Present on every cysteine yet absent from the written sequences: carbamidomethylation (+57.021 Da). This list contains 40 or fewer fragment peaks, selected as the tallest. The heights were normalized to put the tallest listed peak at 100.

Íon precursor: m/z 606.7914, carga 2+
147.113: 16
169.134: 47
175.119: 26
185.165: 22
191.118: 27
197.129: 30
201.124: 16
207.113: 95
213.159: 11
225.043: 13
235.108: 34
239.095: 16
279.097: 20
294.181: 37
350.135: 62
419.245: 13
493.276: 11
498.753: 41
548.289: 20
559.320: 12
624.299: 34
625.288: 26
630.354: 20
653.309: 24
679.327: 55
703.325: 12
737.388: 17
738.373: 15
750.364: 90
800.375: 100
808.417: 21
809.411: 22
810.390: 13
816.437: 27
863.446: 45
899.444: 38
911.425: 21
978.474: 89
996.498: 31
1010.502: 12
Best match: AYDLAMEMIR
Confidence: almost certain
Modifications: none
Precursor error: +0.3 ppm
Matched intensity: 43%
Bond coverage: 7 of 9
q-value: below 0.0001
Protein: Serine esterase (B9G79_03320, A0A1Z3N5J1)
Protein positions: 100-109
Protein's organism: Bdellovibrio bacteriovorus
Order not fixed by the main ion series: A1-Y2, M8-I9
Peak identities: a2 at 207.113 | y6 at 750.364 | y8 at 978.474 | b3 at 350.135 | y5 at 679.327 | y7 at 863.446 | b2 at 235.108 | y1 at 175.119 | internal YD at 279.097 | y4 at 548.289 | y3 at 419.245

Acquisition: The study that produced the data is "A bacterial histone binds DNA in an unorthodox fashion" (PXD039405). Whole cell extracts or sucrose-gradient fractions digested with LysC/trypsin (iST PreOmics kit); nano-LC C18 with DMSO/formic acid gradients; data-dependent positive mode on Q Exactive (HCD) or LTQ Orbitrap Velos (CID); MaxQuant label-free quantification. The sample: organism: Bdellovibrio bacteriovorus; material: cells; extract: whole cell extract; method: Q Exactive, HCD, 120 min gradient. Proteolytic enzyme: trypsin. The technique used to fragment the peptides was HCD.